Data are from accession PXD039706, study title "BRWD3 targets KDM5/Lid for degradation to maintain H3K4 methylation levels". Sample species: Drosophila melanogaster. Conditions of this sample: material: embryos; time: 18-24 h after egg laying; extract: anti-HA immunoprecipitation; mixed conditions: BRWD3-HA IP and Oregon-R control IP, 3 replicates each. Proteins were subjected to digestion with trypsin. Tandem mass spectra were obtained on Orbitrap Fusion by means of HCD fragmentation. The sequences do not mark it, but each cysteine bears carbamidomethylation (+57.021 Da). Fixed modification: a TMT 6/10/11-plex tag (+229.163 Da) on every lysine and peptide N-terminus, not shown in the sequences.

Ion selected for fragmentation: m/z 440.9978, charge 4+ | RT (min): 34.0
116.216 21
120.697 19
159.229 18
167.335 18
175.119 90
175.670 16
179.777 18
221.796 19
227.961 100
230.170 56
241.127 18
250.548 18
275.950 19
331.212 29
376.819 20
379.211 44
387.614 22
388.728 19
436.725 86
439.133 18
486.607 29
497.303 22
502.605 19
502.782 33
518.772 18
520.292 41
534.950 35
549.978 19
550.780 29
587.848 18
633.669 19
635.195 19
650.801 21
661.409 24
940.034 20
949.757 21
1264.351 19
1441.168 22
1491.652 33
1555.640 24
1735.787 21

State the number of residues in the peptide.
It has 10 residues.

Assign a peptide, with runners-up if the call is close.
QRQDDLDKER
P(correct): 99%

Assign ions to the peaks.
175.12  y1
436.73  b5++
230.17  cleaved tag
379.21  b4++
502.78  y6++
331.21  y3++
486.61  b8+++
550.78  b7++
497.30  b2-NH3
388.73  y4++